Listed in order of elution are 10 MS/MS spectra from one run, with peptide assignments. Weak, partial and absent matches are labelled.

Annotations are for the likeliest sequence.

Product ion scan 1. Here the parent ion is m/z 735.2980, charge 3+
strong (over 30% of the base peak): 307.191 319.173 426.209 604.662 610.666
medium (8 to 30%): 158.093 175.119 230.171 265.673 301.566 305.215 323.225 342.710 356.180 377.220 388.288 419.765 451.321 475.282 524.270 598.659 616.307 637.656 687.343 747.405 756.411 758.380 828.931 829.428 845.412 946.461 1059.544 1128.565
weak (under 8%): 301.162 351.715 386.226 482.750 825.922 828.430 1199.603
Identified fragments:
ion	m/z
y1	175.12
y3	319.17
y1-NH3	158.09
y3-H2O	301.16
y6-H3PO4	616.31
y7-H3PO4	687.34
y8-H3PO4	758.38
y9-H3PO4	845.41
y10-H3PO4	946.46
y11-H3PO4	1059.54
b2-H3PO4 2+	265.67
b3-H3PO4 2+	356.18
cleaved tag	305.22
Peptide: (tmtpro)-S(ph)RT(ph)AS(ph)LTSAAS(ph)IDGSR
Estimated confidence: 0.85
Other possibilities: (tmtpro)-S(ph)RT(ph)AS(ph)LTSAASIDGS(ph)R 0.05
Calculated monoisotopic mass: 2202.8686 Da | Share of listed intensity explained: 37% | Measured neutral mass: 2202.872 Da

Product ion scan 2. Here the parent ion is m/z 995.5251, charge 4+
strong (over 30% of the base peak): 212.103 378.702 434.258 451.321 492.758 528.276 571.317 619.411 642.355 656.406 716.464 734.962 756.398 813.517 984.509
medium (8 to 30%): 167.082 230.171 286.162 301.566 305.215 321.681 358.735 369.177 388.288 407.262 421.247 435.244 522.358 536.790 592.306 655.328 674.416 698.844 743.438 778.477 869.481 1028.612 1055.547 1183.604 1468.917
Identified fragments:
ion	m/z
y1	451.32
y2	522.36
y3	619.41
y4	716.46
y4 2+	358.74
y5	813.52
y5 2+	407.26
b1	434.26
b2	571.32
b2 2+	286.16
b3	642.36
b3 2+	321.68
b4	756.40
b4 2+	378.70
b5	869.48
b5 2+	435.24
b6	984.51
b6 2+	492.76
b7	1055.55
b7 2+	528.28
b8	1183.60
b8 2+	592.31
y9-H3PO4	1468.92
y9-H3PO4 2+	734.96
y10-H3PO4 2+	778.48
b10-H2O 2+	655.33
b11-H2O 2+	698.84
internal PN	212.10
internal SPGK(tmtpro)	674.42
cleaved tag	305.22
Peptide: (tmtpro)-EHANIDAQSGSQAPNPSTTISPGK(tmtpro)S(ph)PPPAK(tmtpro) with an M+2 precursor
Estimated confidence: 0.95
Other possibilities: n/a
Calculated monoisotopic mass: 3976.0513 Da | Share of listed intensity explained: 85% | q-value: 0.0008 | Measured neutral mass: 3978.071 Da (M+2 peak)

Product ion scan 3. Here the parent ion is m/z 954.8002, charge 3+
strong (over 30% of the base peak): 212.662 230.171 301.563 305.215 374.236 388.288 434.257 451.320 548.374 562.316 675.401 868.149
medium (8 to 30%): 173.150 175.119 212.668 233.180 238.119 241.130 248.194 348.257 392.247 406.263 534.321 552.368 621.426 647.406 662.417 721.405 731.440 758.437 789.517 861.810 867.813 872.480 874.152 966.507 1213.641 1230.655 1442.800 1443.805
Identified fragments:
ion	m/z
y1	451.32
y2	548.37
y3	662.42
b1	434.26
b2	562.32
b3	675.40
y4-H3PO4	731.44
b4-CH4SO	758.44
b5-CH4SO	872.48
a1	406.26
a2	534.32
a3	647.41
cleaved tag	305.22
Peptide: (tmtpro)-EQLM(ox)NS(ph)SLGSGTASLRS(ph)NPK(tmtpro) with an M+1 precursor
Estimated confidence: 0.25
Other possibilities: (tmtpro)-EQLM(ox)NSS(ph)LGSGTASLRS(ph)NPK(tmtpro) with an M+1 precursor 0.15; (tmtpro)-EQLM(ox)NSSLGSGTAS(ph)LRS(ph)NPK(tmtpro) with an M+1 precursor 0.10; (tmtpro)-EQLM(ox)NSSLGSGT(ph)ASLRS(ph)NPK(tmtpro) with an M+1 precursor 0.05
Measured neutral mass: 2861.379 Da (M+1 peak)

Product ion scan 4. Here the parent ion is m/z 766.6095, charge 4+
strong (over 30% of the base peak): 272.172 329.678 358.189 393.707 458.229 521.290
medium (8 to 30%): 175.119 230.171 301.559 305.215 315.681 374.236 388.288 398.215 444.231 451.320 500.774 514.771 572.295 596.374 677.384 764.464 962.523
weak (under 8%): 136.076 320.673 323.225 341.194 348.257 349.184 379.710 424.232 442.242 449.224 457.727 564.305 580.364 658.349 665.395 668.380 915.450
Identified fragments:
ion	m/z
y1	175.12
y2	272.17
b2	521.29
b3	658.35
b3 2+	329.68
b4 2+	358.19
b5 2+	393.71
b6	915.45
b6 2+	458.23
b7 2+	514.77
b8 2+	564.31
y3-H3PO4	341.19
y4-H3PO4	442.24
b3-H2O 2+	320.67
b4-H2O 2+	349.18
b6-H2O 2+	449.22
internal YK(tmtpro)	596.37
immonium Y	136.08
cleaved tag	305.22
Peptide: (tmtpro)-TDHGAEIVYK(tmtpro)S(ph)PVVS(ph)GDTS(ph)PR
Estimated confidence: 0.50
Other possibilities: (tmtpro)-TDHGAEIVY(ph)K(tmtpro)S(ph)PVVSGDTS(ph)PR 0.20; (tmtpro)-TDHGAEIVY(ph)K(tmtpro)SPVVS(ph)GDTS(ph)PR 0.10
Measured neutral mass: 3062.409 Da

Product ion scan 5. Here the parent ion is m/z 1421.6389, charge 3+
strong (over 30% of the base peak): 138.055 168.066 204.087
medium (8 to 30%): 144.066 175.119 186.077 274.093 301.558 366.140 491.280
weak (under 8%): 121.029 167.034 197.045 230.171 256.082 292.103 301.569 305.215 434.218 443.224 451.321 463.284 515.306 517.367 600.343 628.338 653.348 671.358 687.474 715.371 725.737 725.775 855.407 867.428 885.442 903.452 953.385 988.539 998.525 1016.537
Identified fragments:
ion	m/z
y1	175.12
y4	515.31
b2	491.28
b3	628.34
b4	715.37
b6	903.45
b7	1016.54
y6-H3PO4	671.36
y8-H2O	953.39
b6-H2O	885.44
b6-H2O 2+	443.22
b7-H2O	998.53
a2	463.28
a3	600.34
a7	988.54
cleaved tag	305.22
Peptide: (tmtpro)-GEHSSTLPAST(ph)PSYTSGTSPTSLSSLEEDSDSS(ph)PSRR with an M+1 precursor
Estimated confidence: 0.30
Other possibilities: (tmtpro)-GEHSSTLPAS(ph)TPSYTSGTSPTSLSSLEEDSDSS(ph)PSRR with an M+1 precursor 0.10; (tmtpro)-GEHSSTLPAST(ph)PSYTSGTSPTSLSSLEEDSDS(ph)SPSRR with an M+1 precursor 0.05
Measured neutral mass: 4261.895 Da (M+1 peak)

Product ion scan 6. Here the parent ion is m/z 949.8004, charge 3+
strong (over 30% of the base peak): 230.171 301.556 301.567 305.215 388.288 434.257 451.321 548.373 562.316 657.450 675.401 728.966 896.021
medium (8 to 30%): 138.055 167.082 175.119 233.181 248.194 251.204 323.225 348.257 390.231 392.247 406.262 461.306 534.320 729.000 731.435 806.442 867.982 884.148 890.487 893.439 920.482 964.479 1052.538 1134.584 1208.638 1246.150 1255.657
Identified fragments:
ion	m/z
y1	451.32
y2	548.37
b1	434.26
b2	562.32
b3	675.40
b4	806.44
b5	920.48
y4-H3PO4	731.44
a1	406.26
a2	534.32
cleaved tag	305.22
Peptide: (tmtpro)-EQLMNS(ph)SLGSGTASLRS(ph)NPK(tmtpro) with an M+2 precursor
Estimated confidence: 0.20
Other possibilities: (tmtpro)-EQLMNSS(ph)LGSGTASLRS(ph)NPK(tmtpro) with an M+2 precursor 0.15; (tmtpro)-EQLMNSSLGSGTAS(ph)LRS(ph)NPK(tmtpro) with an M+2 precursor 0.10; (tmtpro)-EQLMNSSLGSGT(ph)ASLRS(ph)NPK(tmtpro) with an M+2 precursor 0.05
Measured neutral mass: 2846.379 Da (M+2 peak)

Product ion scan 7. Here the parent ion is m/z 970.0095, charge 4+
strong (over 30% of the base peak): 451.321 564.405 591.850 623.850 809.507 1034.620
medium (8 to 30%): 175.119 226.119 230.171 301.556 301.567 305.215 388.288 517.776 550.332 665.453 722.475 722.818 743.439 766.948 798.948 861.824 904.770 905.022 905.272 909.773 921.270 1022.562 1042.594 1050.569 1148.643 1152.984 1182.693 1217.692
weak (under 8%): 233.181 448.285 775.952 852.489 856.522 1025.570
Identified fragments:
ion	m/z
y1	451.32
y2	564.41
y3	665.45
y4	722.48
y5	809.51
y7	1034.62
y16 2+	1042.59
y20-H3PO4 2+	1217.69
b4-CH4SO	743.44
b5-CH4SO	856.52
b8-H3PO4 2+	623.85
internal PQ	226.12
cleaved tag	305.22
Peptide: (tmtpro)-M(ox)NQLLSRT(ph)PALS(ph)PQRPLTTQQPQSGTLK(tmtpro) with an M+1 precursor
Estimated confidence: 0.80
Other possibilities: (tmtpro)-M(ox)NQLLS(ph)RTPALS(ph)PQRPLTTQQPQSGTLK(tmtpro) with an M+1 precursor 0.05
Measured neutral mass: 3876.009 Da (M+1 peak)

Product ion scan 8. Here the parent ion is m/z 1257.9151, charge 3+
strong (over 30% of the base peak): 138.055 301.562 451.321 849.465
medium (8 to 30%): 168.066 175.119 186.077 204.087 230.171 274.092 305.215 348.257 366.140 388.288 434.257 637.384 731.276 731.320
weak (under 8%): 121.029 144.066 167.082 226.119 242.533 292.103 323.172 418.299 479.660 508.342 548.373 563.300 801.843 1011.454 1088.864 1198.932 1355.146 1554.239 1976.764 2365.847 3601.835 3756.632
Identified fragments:
ion	m/z
y1	451.32
y2	508.34
y3	637.38
y5	849.47
b1	434.26
b2	563.30
b6-H3PO4	1011.45
cleaved tag	305.22
Peptide: (tmtpro)-EES(ph)YESSGEHESLTMES(ph)LK(tmtpro)PDEGK(tmtpro) with an M+1 precursor
Estimated confidence: 0.10
Other possibilities: (tmtpro)-EESYES(ph)SGEHESLTMES(ph)LK(tmtpro)PDEGK(tmtpro) with an M+1 precursor 0.10; (tmtpro)-EES(ph)YESSGEHES(ph)LTMESLK(tmtpro)PDEGK(tmtpro) with an M+1 precursor 0.10; (tmtpro)-EESYES(ph)SGEHES(ph)LTMESLK(tmtpro)PDEGK(tmtpro) with an M+1 precursor 0.05
Measured neutral mass: 3770.723 Da (M+1 peak)

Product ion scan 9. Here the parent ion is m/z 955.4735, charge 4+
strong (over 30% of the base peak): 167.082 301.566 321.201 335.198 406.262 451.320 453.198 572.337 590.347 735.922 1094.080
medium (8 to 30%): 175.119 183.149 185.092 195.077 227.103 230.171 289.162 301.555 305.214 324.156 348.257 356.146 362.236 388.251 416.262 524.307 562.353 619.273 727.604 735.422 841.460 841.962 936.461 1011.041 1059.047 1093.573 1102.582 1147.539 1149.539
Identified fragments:
ion	m/z
y1	175.12
y10 2+	524.31
y14 2+	735.42
y16 2+	841.46
b1	406.26
b3	590.35
y22-H3PO4 2+	1102.58
b3-H2O	572.34
a3	562.35
internal PPE	324.16
internal PEE	356.15
internal PPEE	453.20
cleaved tag	305.21
y14 2+ M+1	735.92
y16 2+ M+1	841.96
Peptide: (tmtpro)-TPSPPEEPS(ph)PLPSPTAS(ph)PN(deam)HTLAPASPAPVRPR with an M+1 precursor
Estimated confidence: 0.35
Other possibilities: (tmtpro)-TPSPPEEPS(ph)PLPSPTAS(ph)PNHTLAPASPAPVRPR with an M+2 precursor 0.05
Measured neutral mass: 3817.865 Da (M+1 peak)

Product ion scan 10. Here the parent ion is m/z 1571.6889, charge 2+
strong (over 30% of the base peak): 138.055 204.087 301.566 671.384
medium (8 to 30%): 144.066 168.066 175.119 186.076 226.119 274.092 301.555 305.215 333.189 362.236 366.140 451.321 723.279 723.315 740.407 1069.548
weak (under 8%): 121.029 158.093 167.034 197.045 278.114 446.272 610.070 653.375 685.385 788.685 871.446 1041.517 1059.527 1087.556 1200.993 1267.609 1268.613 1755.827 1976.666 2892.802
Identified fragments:
ion	m/z
y1	175.12
y3	333.19
y4	446.27
y6	671.38
b1	362.24
b4	685.39
b8	1059.53
y1-NH3	158.09
y6-H2O	653.38
y7-H3PO4	740.41
y8-H3PO4	871.45
y10-H3PO4	1069.55
y12-H2O 2+	723.28
b8-H2O	1041.52
cleaved tag	305.22
Peptide: (tmtpro)-GPPEGSETMPYIDES(ph)PTMS(ph)PQLSAR with an M+1 precursor
Estimated confidence: 0.75
Other possibilities: (tmtpro)-GPPEGSETMPY(ph)IDESPTMS(ph)PQLSAR with an M+1 precursor 0.10
Measured neutral mass: 3141.363 Da (M+1 peak)

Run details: organism=Mus musculus. Experimental condition: material: brain. Digest: trypsin. Data were collected with HCD fragmentation on Q Exactive HF.